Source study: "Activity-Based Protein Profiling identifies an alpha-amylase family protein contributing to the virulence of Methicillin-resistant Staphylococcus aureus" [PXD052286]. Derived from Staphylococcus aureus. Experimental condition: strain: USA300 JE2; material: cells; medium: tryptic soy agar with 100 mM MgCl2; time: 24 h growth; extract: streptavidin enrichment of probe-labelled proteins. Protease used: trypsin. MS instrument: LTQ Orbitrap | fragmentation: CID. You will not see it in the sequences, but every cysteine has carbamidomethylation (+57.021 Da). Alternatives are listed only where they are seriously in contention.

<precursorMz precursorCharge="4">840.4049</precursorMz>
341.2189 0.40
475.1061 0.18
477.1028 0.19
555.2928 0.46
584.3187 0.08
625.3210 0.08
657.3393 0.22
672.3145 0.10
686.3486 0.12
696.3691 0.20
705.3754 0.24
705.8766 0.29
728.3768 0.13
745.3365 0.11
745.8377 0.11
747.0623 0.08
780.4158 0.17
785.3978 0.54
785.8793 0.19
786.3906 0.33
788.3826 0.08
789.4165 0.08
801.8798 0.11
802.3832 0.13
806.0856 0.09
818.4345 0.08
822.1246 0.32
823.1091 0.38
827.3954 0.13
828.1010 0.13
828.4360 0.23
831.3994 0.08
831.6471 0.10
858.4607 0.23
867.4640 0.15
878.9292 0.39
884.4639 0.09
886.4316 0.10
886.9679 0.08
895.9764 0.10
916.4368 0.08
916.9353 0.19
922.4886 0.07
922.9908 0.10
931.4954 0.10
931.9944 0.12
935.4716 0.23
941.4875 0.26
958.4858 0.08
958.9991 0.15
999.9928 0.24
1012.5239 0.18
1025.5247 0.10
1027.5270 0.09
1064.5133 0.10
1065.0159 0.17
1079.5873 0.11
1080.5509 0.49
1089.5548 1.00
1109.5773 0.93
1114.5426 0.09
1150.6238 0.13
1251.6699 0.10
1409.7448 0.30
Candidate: KGESADSLGLDGTEEISVNIDENVQPHDYVK
Match confidence: probable, 90%
Molecular formula: C142H224N38O56; Theoretical neutral mass: 3357.5848 Da; Backbone bonds with an ion: 8 of 30; Protein: Aconitate hydratase A (acnA, P63433); Position in protein: 827-857; Organism: Staphylococcus aureus; Measured neutral mass: 3357.590 Da; Residues the ladder does not order: K1-L8, G9-L10, D11-T13, S17-V18, N19-I20, D21-K31
Assigned peaks: y15^2 878.9292, y17^2 999.9928, y16^2 935.4716, y13^2 785.8793, y18^2 iso1 1065.0159, b9-H2O 827.3954, b16^2 iso1 802.3832, b15^2 iso1 745.8377, b15^2 745.3365, b16^2 801.8798, y18^2 1064.5133, y11^2 672.3145, b8 788.3826, b10 958.4858